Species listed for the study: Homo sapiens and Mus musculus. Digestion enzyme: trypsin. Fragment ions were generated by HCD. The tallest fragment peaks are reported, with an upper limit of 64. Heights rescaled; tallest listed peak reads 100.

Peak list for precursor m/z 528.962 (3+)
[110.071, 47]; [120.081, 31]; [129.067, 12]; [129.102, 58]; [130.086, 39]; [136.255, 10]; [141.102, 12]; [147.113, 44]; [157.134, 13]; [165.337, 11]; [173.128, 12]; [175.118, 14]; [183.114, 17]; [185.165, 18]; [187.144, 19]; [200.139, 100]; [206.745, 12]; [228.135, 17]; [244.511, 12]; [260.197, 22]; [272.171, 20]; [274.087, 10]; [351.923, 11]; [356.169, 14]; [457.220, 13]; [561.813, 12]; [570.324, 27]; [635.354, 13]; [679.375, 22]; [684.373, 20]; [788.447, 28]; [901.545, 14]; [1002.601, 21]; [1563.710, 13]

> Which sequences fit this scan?
NLAFHTLSQEALLK, high

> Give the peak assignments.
{"147.113": "y1", "260.197": "y2", "187.144": "y3++", "788.447": "y7", "901.545": "y8", "1002.601": "y9", "570.324": "y10++", "679.375": "y12++", "228.135": "b2", "129.102": "y1-H2O", "130.086": "y1-NH3", "561.813": "y10-NH3++", "635.354": "y11-NH3++", "200.139": "a2", "356.169": "internal AFH", "457.220": "internal AFHT", "110.071": "imm. H", "120.081": "imm. F"}

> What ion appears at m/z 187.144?
Ion: y3++. m/z: 187.144. Corresponds to the last 3 residues (LLK), charge 2+.